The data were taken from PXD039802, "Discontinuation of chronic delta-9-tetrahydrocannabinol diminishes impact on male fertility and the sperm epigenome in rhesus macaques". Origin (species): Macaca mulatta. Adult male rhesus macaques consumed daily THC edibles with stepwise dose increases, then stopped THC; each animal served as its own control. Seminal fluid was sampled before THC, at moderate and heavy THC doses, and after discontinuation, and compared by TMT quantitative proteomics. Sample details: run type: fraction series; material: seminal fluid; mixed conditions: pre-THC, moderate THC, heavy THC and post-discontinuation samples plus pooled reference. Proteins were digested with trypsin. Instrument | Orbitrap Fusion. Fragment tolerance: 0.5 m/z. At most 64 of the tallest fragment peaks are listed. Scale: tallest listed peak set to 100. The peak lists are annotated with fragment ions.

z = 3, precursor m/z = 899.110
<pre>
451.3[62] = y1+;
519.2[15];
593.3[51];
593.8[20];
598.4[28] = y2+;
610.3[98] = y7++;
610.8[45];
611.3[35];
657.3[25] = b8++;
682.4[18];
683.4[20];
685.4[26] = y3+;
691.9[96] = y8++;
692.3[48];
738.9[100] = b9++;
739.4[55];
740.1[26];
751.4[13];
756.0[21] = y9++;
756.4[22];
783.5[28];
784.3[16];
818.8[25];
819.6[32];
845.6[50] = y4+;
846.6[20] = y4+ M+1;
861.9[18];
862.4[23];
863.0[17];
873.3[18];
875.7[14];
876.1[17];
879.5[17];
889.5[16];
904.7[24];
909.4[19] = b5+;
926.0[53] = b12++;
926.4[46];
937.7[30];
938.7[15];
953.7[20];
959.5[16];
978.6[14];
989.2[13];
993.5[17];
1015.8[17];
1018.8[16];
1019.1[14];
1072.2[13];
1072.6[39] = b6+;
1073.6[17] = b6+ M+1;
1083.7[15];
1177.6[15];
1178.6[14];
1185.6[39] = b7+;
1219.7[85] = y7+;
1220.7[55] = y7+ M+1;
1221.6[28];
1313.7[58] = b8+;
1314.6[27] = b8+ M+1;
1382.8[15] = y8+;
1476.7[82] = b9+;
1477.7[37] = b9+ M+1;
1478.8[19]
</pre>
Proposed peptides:
1. [TMTpro]-IC[Carbamidomethyl]DTDYIQYPNYC[Carbamidomethyl]SFK[TMTpro] (prob. 99%)
Molecular formula: C109[13C]14H181N23[15N]4O36S2
Monoisotopic mass: 2694.2955 Da
Explained intensity: 52%
Bond coverage: 9 of 15
Residues whose order the peaks leave open: I1-D5, P10-Y12